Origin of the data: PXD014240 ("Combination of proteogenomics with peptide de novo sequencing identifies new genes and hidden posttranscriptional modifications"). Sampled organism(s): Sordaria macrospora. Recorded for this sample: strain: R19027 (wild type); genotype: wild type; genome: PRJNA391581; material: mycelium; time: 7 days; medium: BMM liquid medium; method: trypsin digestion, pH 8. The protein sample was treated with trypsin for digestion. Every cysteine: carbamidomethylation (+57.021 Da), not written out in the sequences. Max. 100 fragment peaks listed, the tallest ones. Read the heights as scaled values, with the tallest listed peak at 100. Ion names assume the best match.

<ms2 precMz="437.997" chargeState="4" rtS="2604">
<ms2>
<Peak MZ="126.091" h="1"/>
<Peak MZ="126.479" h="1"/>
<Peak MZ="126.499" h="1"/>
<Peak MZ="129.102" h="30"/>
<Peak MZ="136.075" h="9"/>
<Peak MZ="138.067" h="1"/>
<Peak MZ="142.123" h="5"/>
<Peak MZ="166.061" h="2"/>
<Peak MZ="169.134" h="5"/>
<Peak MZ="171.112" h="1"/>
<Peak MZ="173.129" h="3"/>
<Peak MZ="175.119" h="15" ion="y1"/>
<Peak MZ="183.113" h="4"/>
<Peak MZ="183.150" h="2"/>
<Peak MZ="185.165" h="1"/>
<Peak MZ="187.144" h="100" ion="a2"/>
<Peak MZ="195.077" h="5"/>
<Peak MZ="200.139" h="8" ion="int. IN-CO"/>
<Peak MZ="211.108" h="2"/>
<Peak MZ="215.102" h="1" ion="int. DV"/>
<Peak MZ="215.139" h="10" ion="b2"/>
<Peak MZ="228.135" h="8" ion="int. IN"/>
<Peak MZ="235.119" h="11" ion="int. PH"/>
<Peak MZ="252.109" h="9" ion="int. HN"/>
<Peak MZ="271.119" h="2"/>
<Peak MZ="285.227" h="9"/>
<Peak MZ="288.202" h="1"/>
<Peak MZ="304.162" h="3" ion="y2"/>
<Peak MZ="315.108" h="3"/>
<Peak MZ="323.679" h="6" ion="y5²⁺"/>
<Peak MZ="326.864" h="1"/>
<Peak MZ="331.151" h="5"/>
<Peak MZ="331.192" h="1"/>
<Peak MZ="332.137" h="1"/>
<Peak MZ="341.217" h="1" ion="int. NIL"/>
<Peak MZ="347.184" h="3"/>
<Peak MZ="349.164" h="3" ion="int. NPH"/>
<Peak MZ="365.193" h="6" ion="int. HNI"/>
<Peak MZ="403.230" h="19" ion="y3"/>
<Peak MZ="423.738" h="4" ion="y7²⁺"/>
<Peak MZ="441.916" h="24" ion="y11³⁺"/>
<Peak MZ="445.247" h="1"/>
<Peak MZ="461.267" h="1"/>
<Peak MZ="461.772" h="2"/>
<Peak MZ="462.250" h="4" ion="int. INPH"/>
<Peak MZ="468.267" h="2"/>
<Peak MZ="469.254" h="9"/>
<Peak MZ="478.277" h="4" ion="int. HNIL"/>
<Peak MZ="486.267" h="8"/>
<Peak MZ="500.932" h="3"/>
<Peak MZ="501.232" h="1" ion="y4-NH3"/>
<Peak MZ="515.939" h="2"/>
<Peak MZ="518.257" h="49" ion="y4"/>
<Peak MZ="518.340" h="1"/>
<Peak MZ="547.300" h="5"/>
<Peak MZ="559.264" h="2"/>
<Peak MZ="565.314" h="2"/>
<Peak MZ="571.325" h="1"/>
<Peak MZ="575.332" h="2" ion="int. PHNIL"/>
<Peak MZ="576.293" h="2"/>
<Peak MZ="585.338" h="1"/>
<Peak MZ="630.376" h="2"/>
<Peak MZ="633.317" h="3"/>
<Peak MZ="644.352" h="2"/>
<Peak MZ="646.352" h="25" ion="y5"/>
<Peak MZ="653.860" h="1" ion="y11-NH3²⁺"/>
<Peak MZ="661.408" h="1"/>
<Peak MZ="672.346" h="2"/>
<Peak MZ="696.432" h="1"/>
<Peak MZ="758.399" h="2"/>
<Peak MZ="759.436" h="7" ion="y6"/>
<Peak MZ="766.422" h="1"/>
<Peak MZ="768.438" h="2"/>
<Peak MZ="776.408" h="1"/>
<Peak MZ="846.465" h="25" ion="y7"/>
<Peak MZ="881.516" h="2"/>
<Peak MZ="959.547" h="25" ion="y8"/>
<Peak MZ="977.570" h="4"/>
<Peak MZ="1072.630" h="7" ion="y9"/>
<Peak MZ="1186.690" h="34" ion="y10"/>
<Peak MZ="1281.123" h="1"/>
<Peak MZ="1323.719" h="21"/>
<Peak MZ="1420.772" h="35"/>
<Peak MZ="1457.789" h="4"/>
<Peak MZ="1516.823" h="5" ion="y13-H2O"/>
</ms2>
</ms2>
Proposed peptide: TINPHNILSLKDVER - 0.99
Formula: C76H129N23O24; Share of listed intensity explained: 65%; Backbone bonds with an ion: 12 of 14; Organism: Sordaria macrospora; Measured neutral mass: 1747.959 Da; Peptide ends: one end was not made by the enzyme